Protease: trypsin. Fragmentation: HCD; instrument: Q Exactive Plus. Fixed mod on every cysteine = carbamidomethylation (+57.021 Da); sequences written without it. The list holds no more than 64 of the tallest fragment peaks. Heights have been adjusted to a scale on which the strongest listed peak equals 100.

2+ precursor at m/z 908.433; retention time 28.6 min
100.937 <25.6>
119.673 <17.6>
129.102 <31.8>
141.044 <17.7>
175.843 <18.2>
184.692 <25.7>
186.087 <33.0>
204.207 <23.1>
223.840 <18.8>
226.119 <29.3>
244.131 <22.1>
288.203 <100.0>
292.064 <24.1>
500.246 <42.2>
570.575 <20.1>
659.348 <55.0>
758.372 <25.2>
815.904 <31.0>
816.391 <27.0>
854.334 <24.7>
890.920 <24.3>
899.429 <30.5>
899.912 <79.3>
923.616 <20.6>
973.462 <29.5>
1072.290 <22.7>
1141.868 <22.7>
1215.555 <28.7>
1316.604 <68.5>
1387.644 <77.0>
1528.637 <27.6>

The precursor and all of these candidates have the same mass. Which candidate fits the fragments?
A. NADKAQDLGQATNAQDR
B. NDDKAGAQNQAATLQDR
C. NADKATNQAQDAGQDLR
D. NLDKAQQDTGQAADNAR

NADKATNQAQDAGQDLR, labeled C. Looking at matched b and y ions, we get 6 for A, 0 for B, 11 for C and 0 for D.

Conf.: high
Explained peaks: 288.203 = y2 | 899.912 = p-17^2 | 1387.644 = y13 | 1316.604 = y12 | 659.348 = y6 | 500.246 = b5 | 186.087 = b2 | 815.904 = y15^2 | 899.429 = p-18^2 | 973.462 = y9 | 1215.555 = y11 | 1528.637 = b15 | 758.372 = y14^2